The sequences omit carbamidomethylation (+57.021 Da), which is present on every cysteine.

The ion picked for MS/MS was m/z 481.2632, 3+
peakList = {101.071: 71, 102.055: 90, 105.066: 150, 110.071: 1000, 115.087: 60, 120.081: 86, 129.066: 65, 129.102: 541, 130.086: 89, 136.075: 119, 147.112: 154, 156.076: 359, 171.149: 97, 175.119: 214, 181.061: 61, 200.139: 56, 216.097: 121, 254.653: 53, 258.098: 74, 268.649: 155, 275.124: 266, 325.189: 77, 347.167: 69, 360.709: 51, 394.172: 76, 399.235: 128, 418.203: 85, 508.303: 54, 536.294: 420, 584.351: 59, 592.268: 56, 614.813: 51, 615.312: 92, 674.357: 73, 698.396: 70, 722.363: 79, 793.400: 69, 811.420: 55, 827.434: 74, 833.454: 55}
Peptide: RIEHLATSTANTK 90%
Elemental formula: C60H104N20O21; Calculated mass: 1440.7685 Da; Precursor error: -0.5 ppm; Intensity explained: 51%; Cleavages seen: 5 of 12; Measured neutral mass: 1440.768 Da; Order not shown by the fragments: R1-E3, T7-T12
Assigned peaks:
  102.055 Imm-E
  110.071 Imm-H
  129.102 y1-18
  130.086 y1-17
  147.112 y1
  268.649 b4^2
  325.189 b5^2
  360.709 b6^2
  399.235 b3
  536.294 b4
  722.363 y7
  793.400 y8

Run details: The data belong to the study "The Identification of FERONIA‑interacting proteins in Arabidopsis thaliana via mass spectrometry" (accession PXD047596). The biological material was derived from Arabidopsis thaliana. The digesting enzyme was trypsin. Fragmentation: HCD; instrument: Q Exactive HF-X.